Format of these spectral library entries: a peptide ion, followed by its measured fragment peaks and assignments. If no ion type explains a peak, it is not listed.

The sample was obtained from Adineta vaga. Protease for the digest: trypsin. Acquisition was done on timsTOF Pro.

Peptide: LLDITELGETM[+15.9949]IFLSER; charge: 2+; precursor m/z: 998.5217
[330.1644,14] <internal-DIT>
[342.2013,72] <b3>
[391.1945,67] <y3>
[427.2930,30] <a4>
[443.2495,20] <internal-LDIT>
[455.2899,37] <b4>
[504.2789,81] <y4>
[528.3381,27] <a5>
[538.3265,27] <b5-H2O>
[556.3354,46] <b5>
[651.3475,100] <y5>
[667.3660,67] <b6-H2O>
[685.3772,92] <b6>
[764.4319,49] <y6>
[780.4470,18] <b7-H2O>
[798.4602,65] <b7>
[1198.5771,93] <y10>
[1311.6611,52] <y11>
[1440.7091,18] <y12>
[1441.7054,24] <y12 M+1>
ID confidence: 0.99

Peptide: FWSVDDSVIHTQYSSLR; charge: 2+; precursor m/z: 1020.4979
[306.1595,14] <a2>
[403.1788,9] <b3-H2O>
[417.1634,4] <internal-SVDD>
[421.1874,9] <b3>
[462.2707,17] <y4>
[488.2101,7] <internal-WSVD>
[492.2634,5] <a4>
[502.2497,14] <b4-H2O>
[520.2540,7] <b4>
[617.2744,8] <b5-H2O>
[625.3267,24] <y5>
[635.2806,17] <b5>
[645.8472,12] <y11^2+>
[703.3613,10] <y12^2+>
[703.8566,10] <y12^2+ M+1>
[736.3609,4] <y6-NH3>
[750.3118,13] <b6>
[753.3849,19] <y6>
[760.8699,8] <y13^2+>
[801.8939,8] <y14-NH3^2+>
[810.4032,16] <y14^2+>
[819.3363,4] <b7-H2O>
[837.3384,5] <b7>
[844.9197,7] <y15-H2O^2+>
[853.9200,36] <y15^2+>
[854.4321,100] <y7>
[918.4116,9] <b8-H2O>
[936.4087,6] <b8>
[946.9608,12] <y16^2+>
[973.4937,5] <y8-H2O>
[991.4940,86] <y8>
[1011.4894,43] <prec-H2O^2+>
[1031.4907,6] <b9-H2O>
[1049.4963,9] <b9>
[1104.5861,34] <y9>
[1186.5530,15] <b10>
[1203.6458,6] <y10>
[1290.6753,10] <y11>
ID confidence: 0.99